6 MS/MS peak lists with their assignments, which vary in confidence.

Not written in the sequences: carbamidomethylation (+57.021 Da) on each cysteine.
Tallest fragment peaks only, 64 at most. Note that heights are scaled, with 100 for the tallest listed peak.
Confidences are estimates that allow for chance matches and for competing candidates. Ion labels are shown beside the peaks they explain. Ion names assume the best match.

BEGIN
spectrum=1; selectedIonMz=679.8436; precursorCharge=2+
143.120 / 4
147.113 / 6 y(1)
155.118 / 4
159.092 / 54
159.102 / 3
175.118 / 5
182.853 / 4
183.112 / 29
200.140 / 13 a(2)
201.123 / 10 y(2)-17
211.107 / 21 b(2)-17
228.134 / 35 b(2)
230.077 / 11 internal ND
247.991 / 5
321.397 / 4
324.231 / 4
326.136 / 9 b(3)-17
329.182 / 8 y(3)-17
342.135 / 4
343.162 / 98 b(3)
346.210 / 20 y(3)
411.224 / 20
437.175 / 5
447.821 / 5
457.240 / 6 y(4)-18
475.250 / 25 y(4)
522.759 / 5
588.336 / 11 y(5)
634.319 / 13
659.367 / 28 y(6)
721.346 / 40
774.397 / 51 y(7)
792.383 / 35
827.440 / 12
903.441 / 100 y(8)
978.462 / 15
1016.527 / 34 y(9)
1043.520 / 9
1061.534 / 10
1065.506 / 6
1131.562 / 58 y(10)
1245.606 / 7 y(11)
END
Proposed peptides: {"LNDLEDALQ[+0.9840]QAK": "very high"}
Mods: deamidation on Q9
Share of listed intensity explained: 65%
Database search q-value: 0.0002
Species: Homo sapiens

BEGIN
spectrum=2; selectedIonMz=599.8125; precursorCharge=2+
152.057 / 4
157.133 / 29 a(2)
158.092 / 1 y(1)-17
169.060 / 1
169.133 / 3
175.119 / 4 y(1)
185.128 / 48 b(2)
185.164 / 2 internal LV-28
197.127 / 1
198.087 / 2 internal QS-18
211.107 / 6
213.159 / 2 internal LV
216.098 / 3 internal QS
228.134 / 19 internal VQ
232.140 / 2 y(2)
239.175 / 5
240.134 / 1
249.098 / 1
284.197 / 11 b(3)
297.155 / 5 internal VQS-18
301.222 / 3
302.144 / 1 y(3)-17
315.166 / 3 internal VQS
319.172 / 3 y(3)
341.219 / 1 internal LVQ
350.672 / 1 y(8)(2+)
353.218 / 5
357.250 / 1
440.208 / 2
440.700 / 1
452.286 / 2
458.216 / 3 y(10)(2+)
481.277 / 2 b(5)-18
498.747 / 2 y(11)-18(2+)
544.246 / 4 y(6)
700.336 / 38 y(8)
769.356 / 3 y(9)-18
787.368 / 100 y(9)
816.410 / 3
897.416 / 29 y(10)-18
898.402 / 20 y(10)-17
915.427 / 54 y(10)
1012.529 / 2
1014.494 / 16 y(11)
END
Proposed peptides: {"ALVQSVGN[-17.0265]GASGR": "moderate"}

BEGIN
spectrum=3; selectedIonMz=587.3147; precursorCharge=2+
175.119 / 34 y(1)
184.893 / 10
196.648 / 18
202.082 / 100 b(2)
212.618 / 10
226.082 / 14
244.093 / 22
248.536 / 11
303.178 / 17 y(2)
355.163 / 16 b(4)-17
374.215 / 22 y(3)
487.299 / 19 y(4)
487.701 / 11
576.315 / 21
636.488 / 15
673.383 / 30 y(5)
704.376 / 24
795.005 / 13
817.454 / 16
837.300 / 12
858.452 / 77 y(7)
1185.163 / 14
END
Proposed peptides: {"SNLGQWIAQR at M+1": "very high"}
Mods: none
Share of listed intensity explained: 60%
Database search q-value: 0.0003
Species: Caenorhabditis elegans

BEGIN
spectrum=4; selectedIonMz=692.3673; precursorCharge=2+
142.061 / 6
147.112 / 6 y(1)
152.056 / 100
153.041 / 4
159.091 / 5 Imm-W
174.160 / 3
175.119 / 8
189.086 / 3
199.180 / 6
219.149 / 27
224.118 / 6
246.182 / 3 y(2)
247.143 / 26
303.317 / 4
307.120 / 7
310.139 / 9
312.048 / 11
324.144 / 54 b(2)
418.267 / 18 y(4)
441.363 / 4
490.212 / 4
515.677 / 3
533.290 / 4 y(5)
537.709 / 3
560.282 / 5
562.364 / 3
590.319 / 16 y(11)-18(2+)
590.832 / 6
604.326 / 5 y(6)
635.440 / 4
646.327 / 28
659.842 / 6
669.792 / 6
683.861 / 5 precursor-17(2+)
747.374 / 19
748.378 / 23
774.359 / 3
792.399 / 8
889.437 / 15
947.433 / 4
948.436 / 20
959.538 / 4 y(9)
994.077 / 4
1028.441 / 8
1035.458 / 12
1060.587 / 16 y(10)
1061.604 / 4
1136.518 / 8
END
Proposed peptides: {"WHTLIEAN[+0.9840]TAVK": "very high"}
Mods: deamidation on N8
Share of listed intensity explained: 24%
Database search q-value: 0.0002
Species: Caenorhabditis elegans

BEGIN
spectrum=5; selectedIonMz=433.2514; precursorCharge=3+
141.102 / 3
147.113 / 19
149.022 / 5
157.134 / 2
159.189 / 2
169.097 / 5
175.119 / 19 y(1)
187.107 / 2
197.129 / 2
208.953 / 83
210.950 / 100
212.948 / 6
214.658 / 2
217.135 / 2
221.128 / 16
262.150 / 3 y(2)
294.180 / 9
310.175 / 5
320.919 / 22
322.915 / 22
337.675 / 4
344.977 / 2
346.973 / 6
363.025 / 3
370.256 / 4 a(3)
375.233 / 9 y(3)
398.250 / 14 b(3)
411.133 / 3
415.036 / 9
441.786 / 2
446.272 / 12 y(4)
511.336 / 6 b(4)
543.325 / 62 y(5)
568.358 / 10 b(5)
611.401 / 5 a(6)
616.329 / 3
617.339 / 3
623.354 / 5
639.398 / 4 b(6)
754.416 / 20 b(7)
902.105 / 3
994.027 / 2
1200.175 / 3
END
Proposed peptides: {"RQILGADPAISR at M+1": "very high"}
Mods: none
Share of listed intensity explained: 32%
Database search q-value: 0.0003

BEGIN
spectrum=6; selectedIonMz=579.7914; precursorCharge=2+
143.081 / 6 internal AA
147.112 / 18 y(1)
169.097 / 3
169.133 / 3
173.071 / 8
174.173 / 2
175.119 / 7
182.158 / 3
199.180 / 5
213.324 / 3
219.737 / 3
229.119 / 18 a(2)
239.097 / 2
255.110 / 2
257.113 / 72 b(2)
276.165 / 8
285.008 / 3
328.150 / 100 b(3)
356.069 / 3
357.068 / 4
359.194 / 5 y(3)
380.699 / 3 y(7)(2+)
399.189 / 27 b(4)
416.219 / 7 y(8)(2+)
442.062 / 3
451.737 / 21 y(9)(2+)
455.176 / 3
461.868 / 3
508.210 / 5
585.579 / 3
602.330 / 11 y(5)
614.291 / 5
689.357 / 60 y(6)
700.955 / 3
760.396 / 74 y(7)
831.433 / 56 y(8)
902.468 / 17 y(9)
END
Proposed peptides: {"[+27.9949]-DIAAASSRPDK": "high"}
Mods: formylation on the N-terminus
Share of listed intensity explained: 86%
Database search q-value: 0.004
Species: Caenorhabditis elegans

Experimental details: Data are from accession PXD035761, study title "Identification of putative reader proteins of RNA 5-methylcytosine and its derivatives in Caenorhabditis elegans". Taxon: Caenorhabditis elegans. RNA pulldown study to find proteins that read 5-methylcytosine (m5C) and its oxidised derivatives (hm5C, hm5Cm, f5C) in C. elegans. Biotinylated RNA baits carrying modified cytosines in single-strand, double-strand and loop contexts were incubated with whole-worm lysates from gravid adults, with beads-only and unmodified-C baits as controls, in biological triplicate. Whole-worm lysate pulldown with biotinylated modified RNA baits; TCEP reduction, iodoacetamide alkylation, Lys-C/trypsin digestion, C18 desalting; nano RP-LC (50 cm EASY-Spray C18, 4 h gradient) on Q Exactive, DDA top-15 HCD; MaxQuant, iBAQ. Digestion enzyme: trypsin. The peptides were measured on Q Exactive. Where isotope peaks gave a fragment's charge, it was converted to its singly charged m/z.